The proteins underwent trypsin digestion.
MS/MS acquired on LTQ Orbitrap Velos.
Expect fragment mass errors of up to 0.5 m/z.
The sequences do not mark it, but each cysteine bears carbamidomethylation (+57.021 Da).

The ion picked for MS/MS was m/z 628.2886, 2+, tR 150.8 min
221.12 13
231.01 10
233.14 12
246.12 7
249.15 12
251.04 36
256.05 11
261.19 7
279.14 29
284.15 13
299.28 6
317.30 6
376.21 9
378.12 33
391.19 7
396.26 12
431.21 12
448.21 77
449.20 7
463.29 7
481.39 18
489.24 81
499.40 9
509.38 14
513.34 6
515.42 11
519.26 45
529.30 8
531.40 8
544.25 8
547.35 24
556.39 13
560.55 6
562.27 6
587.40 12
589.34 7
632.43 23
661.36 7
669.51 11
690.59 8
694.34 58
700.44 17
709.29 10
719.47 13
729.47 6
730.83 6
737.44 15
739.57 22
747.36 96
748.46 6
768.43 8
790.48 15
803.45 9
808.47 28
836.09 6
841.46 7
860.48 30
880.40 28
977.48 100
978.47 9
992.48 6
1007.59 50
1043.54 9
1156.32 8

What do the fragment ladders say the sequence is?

The precursor ion (m/z 628.2886, charge 2+) has a neutral mass of 1254.563 Da.

Stepping through the y ions from the C-terminus, beginning from water plus a proton (19.018):
y2 246.12: +227.10 = a gap, perhaps A + R, or K/Q + V, or L/I + N
y3 317.30: +71.18 = A
y5 547.35: +230.05 = a gap, perhaps D + D, or E + T, or M + V
y6 694.34: +146.99 = F
y7 880.40: +186.06 = W
y8 977.48: +97.08 = P
End of the y ladder to MH+: 278.09 = a gap, perhaps D + Y, or F + M, or M + M(+15.99)

We read the b series from the N-terminus, starting from a proton (1.007):
b2 279.14: +278.13 = a gap, perhaps D + Y, or F + M, or M + M(+15.99)
b3 376.21: +97.07 = P
b4 562.27: +186.06 = W
b5 709.29: +147.02 = F

Combined: {278.13}PWF{230.05}A{227.10}. These steps give only the mass of each gap.

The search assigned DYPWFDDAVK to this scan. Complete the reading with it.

- DY: calculated 278.090, observed 278.13
- DD: calculated 230.054, observed 230.05
- VK: calculated 227.163, observed 227.10
Peptide mass: 1254.556 Da (calculated).

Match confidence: 99%
Identified fragments:
246.12	y(2)
317.30	y(3)
547.35	y(5)
694.34	y(6)
880.40	y(7)
977.48	y(8)
489.24	y(8)++
279.14	b(2)
376.21	b(3)
562.27	b(4)
709.29	b(5)
299.28	y(3)-H2O
529.30	y(5)-H2O
261.19	b(2)-H2O
544.25	b(4)-H2O
992.48	b(8)-H2O
251.04	a(2)
978.47	y(8) iso1